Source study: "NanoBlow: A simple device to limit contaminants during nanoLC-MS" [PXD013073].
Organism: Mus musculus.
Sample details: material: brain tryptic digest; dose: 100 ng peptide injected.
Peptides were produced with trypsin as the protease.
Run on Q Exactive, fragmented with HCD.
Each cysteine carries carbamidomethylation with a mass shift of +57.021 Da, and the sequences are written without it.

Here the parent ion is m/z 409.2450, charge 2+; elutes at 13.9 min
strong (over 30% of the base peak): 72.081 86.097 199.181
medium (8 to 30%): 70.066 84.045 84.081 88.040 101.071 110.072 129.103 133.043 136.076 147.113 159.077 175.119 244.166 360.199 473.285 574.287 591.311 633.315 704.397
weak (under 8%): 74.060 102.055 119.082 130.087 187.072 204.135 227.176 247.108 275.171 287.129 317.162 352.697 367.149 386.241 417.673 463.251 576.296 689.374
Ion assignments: 147.11 y1 | 204.14 y2 | 275.17 y3 | 463.25 y5 | 591.31 y6 | 704.40 y7 | 352.70 y7^2 | 227.18 b2 | 129.10 y1-18 | 130.09 y1-17 | 574.29 y6-17 | 199.18 a2 | 74.06 imm(T) | 84.05 imm(Q-17) | 84.08 imm(K-17) | 86.10 imm(L/I) | 101.07 imm(Q)
Call: ILQSTAGK (confidence 98%)
PTMs: none | Molecular formula: C35H64N10O12 | Precursor error: +6.0 ppm | Intensity explained: 55% | Source protein: Maleylacetoacetate isomerase (Gstz1, Q9WVL0) | Organism: Mus musculus | Precursor neutral mass: 816.475 Da